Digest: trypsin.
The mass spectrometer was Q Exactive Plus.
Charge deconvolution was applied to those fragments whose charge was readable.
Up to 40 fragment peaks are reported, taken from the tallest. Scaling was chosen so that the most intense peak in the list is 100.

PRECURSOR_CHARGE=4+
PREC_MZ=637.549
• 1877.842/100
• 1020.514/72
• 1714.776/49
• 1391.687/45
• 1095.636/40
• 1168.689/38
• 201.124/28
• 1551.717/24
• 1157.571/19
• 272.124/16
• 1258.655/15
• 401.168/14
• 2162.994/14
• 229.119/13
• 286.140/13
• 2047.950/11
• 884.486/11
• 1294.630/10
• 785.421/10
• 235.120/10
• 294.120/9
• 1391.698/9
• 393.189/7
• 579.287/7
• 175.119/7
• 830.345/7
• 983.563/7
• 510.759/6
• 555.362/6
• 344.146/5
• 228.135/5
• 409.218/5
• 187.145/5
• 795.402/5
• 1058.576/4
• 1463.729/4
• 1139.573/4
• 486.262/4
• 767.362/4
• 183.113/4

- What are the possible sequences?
  1. GVDLDGIYYC(cam)PHHPQGTVEAYR | secure, 99%

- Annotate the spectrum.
  1877.842 = y15; 1020.514 = y9; 1714.776 = y14; 1391.687 = y12; 201.124 = internal-TV; 1551.717 = y13; 1157.571 = y10; 272.124 = b3; 401.168 = internal-DLDG; 229.119 = internal-DL; 286.140 = internal-LDG; 2047.950 = y17; 1294.630 = y11; 235.120 = internal-PH; 579.287 = y10 2+; 175.119 = y1; 510.759 = y9 2+; 344.146 = internal-DLD; 409.218 = y3; 795.402 = y7; 767.362 = y13-H2O 2+; 183.113 = internal-TV-H2O

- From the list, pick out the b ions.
  b3.

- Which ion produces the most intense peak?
  The identity of the m/z 1877.842 peak is y15: the last 15 residues (YYCPHHPQGTVEAYR), charge 1+.

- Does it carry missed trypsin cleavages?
  Zero missed sites.

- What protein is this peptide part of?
  D,D-heptose 1,7-bisphosphate phosphatase (WP5S18C02_09830, A0A6S5JRS6), residues 83 to 104 (other genes whose proteins hold it: 1).